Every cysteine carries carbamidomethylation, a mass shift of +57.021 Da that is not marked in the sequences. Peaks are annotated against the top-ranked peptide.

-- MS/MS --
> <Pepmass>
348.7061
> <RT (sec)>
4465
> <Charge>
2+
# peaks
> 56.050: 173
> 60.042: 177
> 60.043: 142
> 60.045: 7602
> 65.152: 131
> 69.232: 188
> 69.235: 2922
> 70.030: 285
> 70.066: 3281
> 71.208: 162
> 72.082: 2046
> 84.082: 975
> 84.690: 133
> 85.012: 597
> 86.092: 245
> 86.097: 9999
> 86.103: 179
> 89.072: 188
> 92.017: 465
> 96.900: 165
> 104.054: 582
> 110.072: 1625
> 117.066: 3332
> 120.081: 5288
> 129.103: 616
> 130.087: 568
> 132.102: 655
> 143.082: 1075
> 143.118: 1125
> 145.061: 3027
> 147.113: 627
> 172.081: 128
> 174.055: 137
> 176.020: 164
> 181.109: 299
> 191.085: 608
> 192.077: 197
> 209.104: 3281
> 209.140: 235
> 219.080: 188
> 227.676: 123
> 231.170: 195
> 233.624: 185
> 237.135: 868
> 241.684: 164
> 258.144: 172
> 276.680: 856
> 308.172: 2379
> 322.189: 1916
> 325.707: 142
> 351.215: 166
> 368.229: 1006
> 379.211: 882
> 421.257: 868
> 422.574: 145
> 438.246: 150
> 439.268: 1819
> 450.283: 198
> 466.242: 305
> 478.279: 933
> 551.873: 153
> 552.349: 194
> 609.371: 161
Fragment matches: y(1) at 132.102, y(2) at 231.170, y(3) at 368.229, y(4) at 439.268, y(5) at 552.349, y(5)++ at 276.680, y(6) at 609.371, b(2) at 145.061, b(3) at 258.144, b(5) at 466.242, b(5)++ at 233.624, y(4)-H2O at 421.257, a(1) at 60.045, a(2) at 117.066, a(5) at 438.246, int. AH-CO at 181.109, int. AH at 209.104, int. HV-CO at 209.140, int. HV at 237.135, int. AHV at 308.172, int. LAH at 322.189, int. GLAH at 379.211, immonium V at 72.082, immonium L/I at 86.097, immonium H at 110.072
Peptide candidates:
  SGLAHVL (prob. 98%)
Modified residues: none
Calculated monoisotopic mass: 695.3966 Da
Matched intensity: 65%
Backbone bonds with an ion: 6 of 6
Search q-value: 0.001
From protein: Ribosome-releasing factor 2, mitochondrial (Gfm2, Q8R2Q4)
Protein positions: 773-779
Order taken from the database: none

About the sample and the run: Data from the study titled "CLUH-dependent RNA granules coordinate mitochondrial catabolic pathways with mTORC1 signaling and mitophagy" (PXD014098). Sample source (organism): Mus musculus. The study asks how the mRNA-binding protein CLUH organises mitochondrial metabolism in liver cells in response to nutrients. Label-free proteomics compared primary hepatocytes from liver-specific Cluh knockout mice and wild-type littermates, under basal glucose-rich medium and after 2 h of HBSS starvation. For digestion, trypsin was used. Instrument: Q Exactive (fragmentation by HCD).